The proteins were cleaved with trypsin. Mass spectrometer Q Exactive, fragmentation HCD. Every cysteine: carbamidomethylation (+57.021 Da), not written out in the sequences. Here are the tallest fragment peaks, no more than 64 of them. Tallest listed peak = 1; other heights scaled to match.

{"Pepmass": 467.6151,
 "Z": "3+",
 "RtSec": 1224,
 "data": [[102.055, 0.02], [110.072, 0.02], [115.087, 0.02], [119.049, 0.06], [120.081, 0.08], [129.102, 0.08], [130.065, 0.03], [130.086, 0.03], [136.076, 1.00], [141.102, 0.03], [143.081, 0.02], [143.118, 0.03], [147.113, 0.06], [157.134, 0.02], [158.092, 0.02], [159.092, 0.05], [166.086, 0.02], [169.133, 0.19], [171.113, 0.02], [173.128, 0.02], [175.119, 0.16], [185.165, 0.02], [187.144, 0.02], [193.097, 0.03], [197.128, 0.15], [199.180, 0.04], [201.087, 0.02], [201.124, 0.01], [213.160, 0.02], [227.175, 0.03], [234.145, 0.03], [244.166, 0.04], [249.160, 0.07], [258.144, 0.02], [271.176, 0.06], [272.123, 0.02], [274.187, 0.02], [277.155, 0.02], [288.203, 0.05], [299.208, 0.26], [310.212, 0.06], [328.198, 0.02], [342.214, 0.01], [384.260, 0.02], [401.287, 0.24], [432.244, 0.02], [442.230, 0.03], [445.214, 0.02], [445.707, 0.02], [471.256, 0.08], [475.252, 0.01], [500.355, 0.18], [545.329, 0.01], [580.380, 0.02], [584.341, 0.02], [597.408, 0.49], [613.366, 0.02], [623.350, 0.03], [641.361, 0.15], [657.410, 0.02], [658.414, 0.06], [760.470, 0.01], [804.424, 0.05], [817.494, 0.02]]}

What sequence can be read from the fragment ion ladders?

Precursor m/z = 467.6151, charge = 3+, neutral mass = 1399.823 Da.

y ions: C-terminus first, starting mass water plus a proton (19.018):
y1 175.119: +156.101 = R
y2 288.203: +113.084 = L/I
y3 401.287: +113.084 = L/I
y4 500.355: +99.068 = V
y5 597.408: +97.053 = P
y6 760.470: +163.062 = Y
y7 817.494: +57.024 = G
Beyond the last y ion, up to the whole peptide (MH+): 583.34 = a gap that this step does not resolve

In the b series, reading runs from the N-terminus and begins at a proton (1.007):
b 271.176: +270.169 = a gap that this step does not resolve
b 342.214: +71.038 = A
b 471.256: +129.042 = E
b 584.341: +113.085 = L/I
b 641.361: +57.020 = G
b 804.424: +163.063 = Y

These singly charged ions give only part of the sequence: <270.169>AELGYPVLLR. Any L could be I.

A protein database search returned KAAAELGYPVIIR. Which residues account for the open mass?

- KAA: calculated 270.169, observed 270.169
Total: 1399.819 Da calculated, 1399.823 Da from the precursor.

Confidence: 0.99
Explained peaks: y1 at 175.12 | y2 at 288.20 | y3 at 401.29 | y4 at 500.36 | y5 at 597.41 | y5^2 at 299.21 | y6 at 760.47 | y7 at 817.49 | b3 at 271.18 | b4 at 342.21 | b5 at 471.26 | b6 at 584.34 | b7 at 641.36 | b8 at 804.42 | y1-NH3 at 158.09 | y3-NH3 at 384.26 | y5-NH3 at 580.38 | b7-H2O at 623.35 | a7 at 613.37 | AA-CO internal at 115.09 | AA internal at 143.08 | LG-CO internal at 143.12 | PV-CO internal at 169.13 | LG internal at 171.11 | VI-CO internal at 185.17 | PV internal at 197.13 | II-CO internal at 199.18 | AE internal at 201.09 | VI internal at 213.16 | II internal at 227.18 | AAE internal at 272.12 | PVI internal at 310.21 | E immonium at 102.06 | Y immonium at 136.08